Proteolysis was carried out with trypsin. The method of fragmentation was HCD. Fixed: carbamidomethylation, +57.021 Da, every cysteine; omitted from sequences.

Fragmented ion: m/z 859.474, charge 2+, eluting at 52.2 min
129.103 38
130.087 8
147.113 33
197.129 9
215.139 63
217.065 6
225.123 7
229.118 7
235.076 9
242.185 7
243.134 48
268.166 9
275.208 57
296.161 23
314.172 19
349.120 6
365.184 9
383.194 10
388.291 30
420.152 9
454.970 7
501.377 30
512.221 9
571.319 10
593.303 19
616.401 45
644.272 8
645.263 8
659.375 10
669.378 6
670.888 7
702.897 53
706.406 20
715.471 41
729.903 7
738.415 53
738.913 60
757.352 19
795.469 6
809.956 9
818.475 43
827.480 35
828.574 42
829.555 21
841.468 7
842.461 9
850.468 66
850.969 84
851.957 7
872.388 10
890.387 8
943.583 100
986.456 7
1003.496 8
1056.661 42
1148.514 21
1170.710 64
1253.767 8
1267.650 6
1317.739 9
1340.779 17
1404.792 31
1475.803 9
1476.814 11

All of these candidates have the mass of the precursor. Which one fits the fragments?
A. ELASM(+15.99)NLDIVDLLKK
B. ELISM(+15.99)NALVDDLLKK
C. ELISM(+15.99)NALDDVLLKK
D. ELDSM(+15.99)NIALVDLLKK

Option: A; peptide: ELASM(+15.99)NLDIVDLLKK. How many b and y ions does each candidate match? 18 for A, 9 for B, 10 for C and 11 for D.

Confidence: 0.99
Annotated peaks:
- y8, 943.583
- precursor-17^2, 850.969
- precursor-18^2, 850.468
- y10, 1170.710
- a2, 215.139
- y13^2 isotope, 738.913
- y2, 275.208
- y13^2, 738.415
- y12^2, 702.897
- b2, 243.134
- y5, 616.401
- y9, 1056.661
- y6, 715.471
- y1-18, 129.103
- precursor-64^2, 827.480
- y1, 147.113
- y12, 1404.792
- y3, 388.291
- y4, 501.377
- b3-18, 296.161
- b3, 314.172
- b7-18, 757.352
- y12-64, 1340.779
- y13 isotope, 1476.814
- b4-18, 383.194
- b8-18, 872.388
- y11^2, 659.375
- int SM(+15.99), 235.076
- y11, 1317.739
- y13, 1475.803
- int ASM(+15.99)N, 420.152
- b6-18, 644.272
- y1-17, 130.087
- b6-17, 645.263
- b8, 890.387
- y13-17^2, 729.903
- b2-18, 225.123
- int LD, 229.118
- int LK, 242.185
- b9-17, 986.456
- int SM(+15.99)N, 349.120
- int SM(+15.99)-18, 217.065